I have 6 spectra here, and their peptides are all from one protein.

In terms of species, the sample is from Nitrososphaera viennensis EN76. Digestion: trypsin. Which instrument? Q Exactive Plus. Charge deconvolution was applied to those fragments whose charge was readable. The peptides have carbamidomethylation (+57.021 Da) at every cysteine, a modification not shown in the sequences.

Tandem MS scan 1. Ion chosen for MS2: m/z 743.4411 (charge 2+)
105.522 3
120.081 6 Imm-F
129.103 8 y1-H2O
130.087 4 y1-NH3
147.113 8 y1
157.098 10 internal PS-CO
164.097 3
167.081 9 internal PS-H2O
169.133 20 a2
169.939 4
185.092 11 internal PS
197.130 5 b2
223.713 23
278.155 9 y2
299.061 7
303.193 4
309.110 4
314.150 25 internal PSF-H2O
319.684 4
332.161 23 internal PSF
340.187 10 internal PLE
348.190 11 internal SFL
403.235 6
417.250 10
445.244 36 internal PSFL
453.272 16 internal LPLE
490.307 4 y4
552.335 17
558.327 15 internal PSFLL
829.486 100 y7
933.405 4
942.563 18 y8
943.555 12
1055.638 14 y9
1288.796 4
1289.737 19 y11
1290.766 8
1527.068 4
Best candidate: VPSFLLPLEIVMK
Est. probability: 99%

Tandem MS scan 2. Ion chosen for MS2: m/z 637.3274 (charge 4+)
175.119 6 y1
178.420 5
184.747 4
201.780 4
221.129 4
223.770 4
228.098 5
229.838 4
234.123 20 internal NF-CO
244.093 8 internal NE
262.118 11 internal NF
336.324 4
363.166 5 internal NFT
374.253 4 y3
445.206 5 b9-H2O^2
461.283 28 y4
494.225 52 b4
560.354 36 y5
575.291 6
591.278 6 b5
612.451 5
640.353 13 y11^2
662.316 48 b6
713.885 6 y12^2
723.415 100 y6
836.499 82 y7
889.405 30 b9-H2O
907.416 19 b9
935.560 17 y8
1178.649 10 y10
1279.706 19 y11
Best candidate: KYSDPATGSVNFTNEVIYVSAKR
Est. probability: 99%

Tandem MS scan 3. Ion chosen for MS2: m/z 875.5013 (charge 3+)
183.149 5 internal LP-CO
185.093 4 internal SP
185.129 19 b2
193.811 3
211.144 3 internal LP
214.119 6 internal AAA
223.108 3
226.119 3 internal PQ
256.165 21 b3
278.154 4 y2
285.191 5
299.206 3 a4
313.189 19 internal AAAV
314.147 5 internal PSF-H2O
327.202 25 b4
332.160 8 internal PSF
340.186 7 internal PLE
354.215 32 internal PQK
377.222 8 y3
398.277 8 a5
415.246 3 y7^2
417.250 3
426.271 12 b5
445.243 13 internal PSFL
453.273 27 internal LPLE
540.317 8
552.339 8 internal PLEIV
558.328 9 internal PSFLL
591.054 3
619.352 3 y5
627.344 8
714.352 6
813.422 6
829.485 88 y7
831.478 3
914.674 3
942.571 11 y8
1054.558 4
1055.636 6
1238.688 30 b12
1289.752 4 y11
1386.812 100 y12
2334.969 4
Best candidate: IAAAVWSSPQKVPSFLLPLEIVMK
Est. probability: 99%

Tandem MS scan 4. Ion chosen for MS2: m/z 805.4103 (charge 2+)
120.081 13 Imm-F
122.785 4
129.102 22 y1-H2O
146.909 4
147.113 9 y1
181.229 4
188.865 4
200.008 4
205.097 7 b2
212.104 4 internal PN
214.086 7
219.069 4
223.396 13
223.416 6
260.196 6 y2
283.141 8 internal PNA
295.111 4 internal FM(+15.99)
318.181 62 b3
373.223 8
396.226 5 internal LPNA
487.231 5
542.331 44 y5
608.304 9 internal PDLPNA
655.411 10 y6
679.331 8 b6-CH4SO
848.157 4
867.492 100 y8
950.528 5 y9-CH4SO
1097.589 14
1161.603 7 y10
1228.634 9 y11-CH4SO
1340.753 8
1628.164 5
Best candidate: FGLMFM(+15.99)PDLPNALK
Est. probability: 98%

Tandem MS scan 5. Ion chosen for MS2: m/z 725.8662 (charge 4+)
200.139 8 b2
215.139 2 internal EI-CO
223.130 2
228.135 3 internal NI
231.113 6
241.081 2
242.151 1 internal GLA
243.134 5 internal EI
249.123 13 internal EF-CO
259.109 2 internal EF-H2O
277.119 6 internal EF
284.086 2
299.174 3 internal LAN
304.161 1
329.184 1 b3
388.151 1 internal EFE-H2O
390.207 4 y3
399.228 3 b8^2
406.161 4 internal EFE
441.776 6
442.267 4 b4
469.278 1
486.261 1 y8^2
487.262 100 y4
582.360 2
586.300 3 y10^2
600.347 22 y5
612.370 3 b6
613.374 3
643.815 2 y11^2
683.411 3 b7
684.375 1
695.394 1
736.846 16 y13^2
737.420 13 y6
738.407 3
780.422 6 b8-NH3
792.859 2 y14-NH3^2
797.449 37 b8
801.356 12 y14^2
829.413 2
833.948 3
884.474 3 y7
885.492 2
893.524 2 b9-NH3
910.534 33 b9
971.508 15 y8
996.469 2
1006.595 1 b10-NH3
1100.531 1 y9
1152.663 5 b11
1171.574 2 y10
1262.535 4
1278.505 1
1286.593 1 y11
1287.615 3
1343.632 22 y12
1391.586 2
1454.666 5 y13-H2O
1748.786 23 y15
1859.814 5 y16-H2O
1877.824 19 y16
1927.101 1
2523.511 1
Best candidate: AKEIGLANIIEFEEGDAESFHLPSQR
Est. probability: 99%

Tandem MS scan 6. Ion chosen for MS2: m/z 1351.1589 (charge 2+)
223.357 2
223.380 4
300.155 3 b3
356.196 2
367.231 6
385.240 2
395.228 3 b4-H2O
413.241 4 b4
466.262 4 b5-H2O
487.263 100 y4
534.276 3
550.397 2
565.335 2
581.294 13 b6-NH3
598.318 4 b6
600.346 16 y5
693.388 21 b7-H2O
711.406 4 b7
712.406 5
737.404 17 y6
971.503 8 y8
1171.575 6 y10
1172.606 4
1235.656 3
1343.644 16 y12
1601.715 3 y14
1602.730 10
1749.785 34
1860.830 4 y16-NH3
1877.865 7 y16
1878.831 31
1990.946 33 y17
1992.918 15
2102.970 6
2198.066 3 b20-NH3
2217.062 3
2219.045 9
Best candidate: EIGLANIIEFEEGDAESFHLPSQR
Est. probability: 99%

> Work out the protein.
Putative methyltransferase type 11 (NVIE_027650, A0A060HUD7).

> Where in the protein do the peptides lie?
AKEIGLANIIEFEEGDAESFHLPSQR (18-43), EIGLANIIEFEEGDAESFHLPSQR (20-43), FGLMFMPDLPNALK (51-64), IAAAVWSSPQKVPSFLLPLEIVMK (76-99), VPSFLLPLEIVMK (87-99), KYSDPATGSVNFTNEVIYVSAKR (187-209).

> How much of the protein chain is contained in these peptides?
They account for 87 of the protein's 209 residues (42%).